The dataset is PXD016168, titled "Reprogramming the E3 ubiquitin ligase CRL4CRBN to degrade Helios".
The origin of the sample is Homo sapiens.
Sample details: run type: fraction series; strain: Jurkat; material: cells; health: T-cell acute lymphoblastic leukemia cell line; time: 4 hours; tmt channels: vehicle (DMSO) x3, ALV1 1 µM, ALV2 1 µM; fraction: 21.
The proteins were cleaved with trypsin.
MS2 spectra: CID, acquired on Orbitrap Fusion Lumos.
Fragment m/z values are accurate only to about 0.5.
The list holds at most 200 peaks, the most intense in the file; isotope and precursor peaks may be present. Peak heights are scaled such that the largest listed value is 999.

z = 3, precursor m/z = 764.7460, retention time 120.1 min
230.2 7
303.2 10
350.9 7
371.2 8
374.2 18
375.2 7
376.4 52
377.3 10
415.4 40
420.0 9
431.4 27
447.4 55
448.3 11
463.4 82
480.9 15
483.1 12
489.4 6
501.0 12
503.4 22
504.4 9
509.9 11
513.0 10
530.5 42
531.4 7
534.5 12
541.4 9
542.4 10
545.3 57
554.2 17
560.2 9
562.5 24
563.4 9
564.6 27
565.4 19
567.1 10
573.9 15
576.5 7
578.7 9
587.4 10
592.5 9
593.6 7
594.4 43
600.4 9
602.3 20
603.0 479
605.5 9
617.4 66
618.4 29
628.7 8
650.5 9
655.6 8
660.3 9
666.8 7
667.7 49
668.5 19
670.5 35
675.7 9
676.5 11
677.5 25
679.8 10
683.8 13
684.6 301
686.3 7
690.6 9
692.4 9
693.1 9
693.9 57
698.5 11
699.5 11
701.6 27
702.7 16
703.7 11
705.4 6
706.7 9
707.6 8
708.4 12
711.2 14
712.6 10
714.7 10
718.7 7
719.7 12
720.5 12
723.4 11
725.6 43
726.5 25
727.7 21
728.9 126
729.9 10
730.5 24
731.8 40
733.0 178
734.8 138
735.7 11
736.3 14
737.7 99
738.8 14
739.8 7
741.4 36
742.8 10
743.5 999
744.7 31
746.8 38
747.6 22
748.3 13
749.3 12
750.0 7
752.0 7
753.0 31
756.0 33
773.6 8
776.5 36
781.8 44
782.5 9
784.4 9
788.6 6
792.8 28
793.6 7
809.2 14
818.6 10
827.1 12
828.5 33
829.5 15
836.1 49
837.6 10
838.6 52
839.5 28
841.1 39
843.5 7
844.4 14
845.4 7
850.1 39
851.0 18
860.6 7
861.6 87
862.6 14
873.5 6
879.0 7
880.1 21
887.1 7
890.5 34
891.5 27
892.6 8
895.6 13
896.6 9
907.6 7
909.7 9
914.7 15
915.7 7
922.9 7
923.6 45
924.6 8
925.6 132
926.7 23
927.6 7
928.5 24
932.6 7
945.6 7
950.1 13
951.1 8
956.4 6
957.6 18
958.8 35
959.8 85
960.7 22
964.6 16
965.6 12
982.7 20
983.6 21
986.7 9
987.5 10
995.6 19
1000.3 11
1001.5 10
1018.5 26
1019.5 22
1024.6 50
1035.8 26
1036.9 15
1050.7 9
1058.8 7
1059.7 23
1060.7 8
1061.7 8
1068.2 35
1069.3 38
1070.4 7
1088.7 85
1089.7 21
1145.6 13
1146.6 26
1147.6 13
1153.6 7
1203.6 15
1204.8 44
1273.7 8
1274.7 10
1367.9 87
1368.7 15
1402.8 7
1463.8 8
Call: [+229.1629]-K[+229.1629]LEMEDYPSFM[+15.9949]AK[+229.1629] - 99%
Mods: a TMT 6/10/11-plex tag on the N-terminus, a TMT 6/10/11-plex tag on K1, oxidation on M11 and a TMT 6/10/11-plex tag on K13 | Formula: C95[13C]12H169N18[15N]3O29S2 | Monoisotopic mass: 2291.2150 Da | Intensity explained: 19% | Bond coverage: 8 of 12 | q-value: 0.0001 | Protein's organism: Homo sapiens | Measured neutral mass: 2291.216 Da | Order not fixed by the main ion series: K1-E5
Explained peaks: b(7)++ (684.6); y(6) (925.6); b(7) (1367.9); y(7) (1088.7); y(6)++ (463.4); y(2) (447.4); y(1) (376.4); b(11)++ (923.6); b(6) (1204.8); y(3) (594.4); b(10)++ (850.1); b(9)++ (776.5); y(4) (741.4); y(5) (828.5); y(6) iso1 (926.7); y(8)++ (602.3); b(7) iso1 (1368.7); y(5) iso1 (829.5); y(2) iso1 (448.3); y(1) iso1 (377.3)